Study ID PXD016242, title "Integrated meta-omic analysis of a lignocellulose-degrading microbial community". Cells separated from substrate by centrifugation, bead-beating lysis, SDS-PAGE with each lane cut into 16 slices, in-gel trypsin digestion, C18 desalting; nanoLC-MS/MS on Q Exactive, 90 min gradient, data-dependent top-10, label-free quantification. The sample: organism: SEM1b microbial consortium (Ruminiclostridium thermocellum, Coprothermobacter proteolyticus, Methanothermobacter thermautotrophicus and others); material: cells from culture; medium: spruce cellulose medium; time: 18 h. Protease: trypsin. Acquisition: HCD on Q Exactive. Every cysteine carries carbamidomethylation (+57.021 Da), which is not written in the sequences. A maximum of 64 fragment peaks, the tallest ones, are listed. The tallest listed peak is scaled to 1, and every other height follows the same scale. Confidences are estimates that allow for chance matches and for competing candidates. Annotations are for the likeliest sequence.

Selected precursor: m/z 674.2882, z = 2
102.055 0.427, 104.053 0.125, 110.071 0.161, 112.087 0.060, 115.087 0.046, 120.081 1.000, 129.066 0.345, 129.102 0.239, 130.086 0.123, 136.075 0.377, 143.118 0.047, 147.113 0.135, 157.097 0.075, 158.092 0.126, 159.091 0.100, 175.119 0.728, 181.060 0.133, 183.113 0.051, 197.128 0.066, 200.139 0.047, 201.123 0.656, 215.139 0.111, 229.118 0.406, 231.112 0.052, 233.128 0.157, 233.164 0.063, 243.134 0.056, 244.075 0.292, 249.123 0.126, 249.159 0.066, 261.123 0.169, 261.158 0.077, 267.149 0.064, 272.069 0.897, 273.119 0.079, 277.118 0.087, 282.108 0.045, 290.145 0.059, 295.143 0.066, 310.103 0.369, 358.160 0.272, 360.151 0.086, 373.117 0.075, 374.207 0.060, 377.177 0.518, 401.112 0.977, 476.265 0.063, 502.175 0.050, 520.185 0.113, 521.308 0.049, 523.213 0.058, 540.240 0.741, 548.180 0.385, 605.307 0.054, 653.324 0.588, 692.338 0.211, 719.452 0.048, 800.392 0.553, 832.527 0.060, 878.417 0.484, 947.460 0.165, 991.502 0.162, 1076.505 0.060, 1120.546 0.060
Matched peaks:
175.119 → y1 +R
290.145 → y2 +D
377.177 → y3 +S
540.240 → y4 +Y
653.324 → y5 +L
800.392 → y6 +F
947.460 → y7 +F
1076.505 → y8 +E
272.069 → b2 +[-17.0265]-QC
401.112 → b3 +E
548.180 → b4 +F
158.092 → y1-NH3
273.119 → y2-NH3
360.151 → y3-NH3
523.213 → y4-NH3
244.075 → a2
373.117 → a3
520.185 → a4
233.164 → FL-CO internal
249.123 → EF-CO internal
261.158 → FL internal
267.149 → FF-CO internal
277.118 → EF internal
295.143 → FF internal
102.055 → immonium E
112.087 → immonium R-NH3
120.081 → immonium F
136.075 → immonium Y
Candidate peptides: {"[-17.0265]-QCEFFLYSDR": "99%"}
Modifications: cyclisation to pyroglutamate on the N-terminus | Calculated mass: 1346.5601 Da | Error: +1.3 ppm | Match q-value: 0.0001 | Source protein: Pyruvate carboxyltransferase (Cthe_3157, A3DK73) | Location: 97-106 | Taxon: Acetivibrio thermocellus | Neutral mass: 1346.562 Da | Residues whose order the peaks leave open: Q1-C2